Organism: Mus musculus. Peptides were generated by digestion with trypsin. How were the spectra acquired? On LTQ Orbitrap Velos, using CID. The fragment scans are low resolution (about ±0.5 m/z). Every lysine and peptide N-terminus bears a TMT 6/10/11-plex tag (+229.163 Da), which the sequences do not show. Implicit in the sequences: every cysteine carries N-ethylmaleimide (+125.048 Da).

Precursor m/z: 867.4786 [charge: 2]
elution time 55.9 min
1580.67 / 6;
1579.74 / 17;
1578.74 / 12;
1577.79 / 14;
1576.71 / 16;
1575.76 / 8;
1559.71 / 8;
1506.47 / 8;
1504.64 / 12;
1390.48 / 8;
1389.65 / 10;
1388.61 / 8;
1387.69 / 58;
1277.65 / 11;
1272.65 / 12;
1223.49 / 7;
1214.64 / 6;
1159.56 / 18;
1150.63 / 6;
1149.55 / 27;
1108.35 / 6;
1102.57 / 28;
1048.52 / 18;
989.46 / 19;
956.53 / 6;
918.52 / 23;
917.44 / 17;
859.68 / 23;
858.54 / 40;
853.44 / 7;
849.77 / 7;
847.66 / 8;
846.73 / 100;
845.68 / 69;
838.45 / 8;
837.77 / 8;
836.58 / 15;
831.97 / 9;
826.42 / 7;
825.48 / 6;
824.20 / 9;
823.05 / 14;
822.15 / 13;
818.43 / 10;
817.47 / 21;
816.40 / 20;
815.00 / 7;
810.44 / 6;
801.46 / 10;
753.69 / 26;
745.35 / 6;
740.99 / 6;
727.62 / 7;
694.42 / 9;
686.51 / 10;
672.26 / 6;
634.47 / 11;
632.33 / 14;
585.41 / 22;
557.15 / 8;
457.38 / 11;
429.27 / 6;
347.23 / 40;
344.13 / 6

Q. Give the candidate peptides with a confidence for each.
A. GGLQTMTALGIDTAR (high, 99%)

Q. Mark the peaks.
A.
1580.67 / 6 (n/a);
1579.74 / 17 (n/a);
1578.74 / 12 (n/a);
1577.79 / 14 (n/a);
1576.71 / 16 (n/a);
1575.76 / 8 (n/a);
1559.71 / 8 (b14);
1506.47 / 8 (n/a);
1504.64 / 12 (n/a);
1390.48 / 8 (n/a);
1389.65 / 10 (n/a);
1388.61 / 8 (b12 iso1);
1387.69 / 58 (b12);
1277.65 / 11 (y12);
1272.65 / 12 (b11);
1223.49 / 7 (n/a);
1214.64 / 6 (n/a);
1159.56 / 18 (b10);
1150.63 / 6 (y11 iso1);
1149.55 / 27 (y11);
1108.35 / 6 (n/a);
1102.57 / 28 (b9);
1048.52 / 18 (y10);
989.46 / 19 (b8);
956.53 / 6 (n/a);
918.52 / 23 (b7);
917.44 / 17 (y9);
859.68 / 23 (n/a);
858.54 / 40 (precursor-18^2);
853.44 / 7 (n/a);
849.77 / 7 (n/a);
847.66 / 8 (n/a);
846.73 / 100 (n/a);
845.68 / 69 (n/a);
838.45 / 8 (n/a);
837.77 / 8 (n/a);
836.58 / 15 (n/a);
831.97 / 9 (n/a);
826.42 / 7 (n/a);
825.48 / 6 (n/a);
824.20 / 9 (n/a);
823.05 / 14 (n/a);
822.15 / 13 (n/a);
818.43 / 10 (b6 iso1);
817.47 / 21 (b6);
816.40 / 20 (y8);
815.00 / 7 (n/a);
810.44 / 6 (n/a);
801.46 / 10 (n/a);
753.69 / 26 (n/a);
745.35 / 6 (y7);
740.99 / 6 (n/a);
727.62 / 7 (n/a);
694.42 / 9 (n/a);
686.51 / 10 (b5);
672.26 / 6 (n/a);
634.47 / 11 (n/a);
632.33 / 14 (y6);
585.41 / 22 (b4);
557.15 / 8 (n/a);
457.38 / 11 (b3);
429.27 / 6 (a3);
347.23 / 40 (y3);
344.13 / 6 (b2)

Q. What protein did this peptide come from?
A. Integrin alpha-1 (Itga1, Q3V3R4), residues 244 to 258.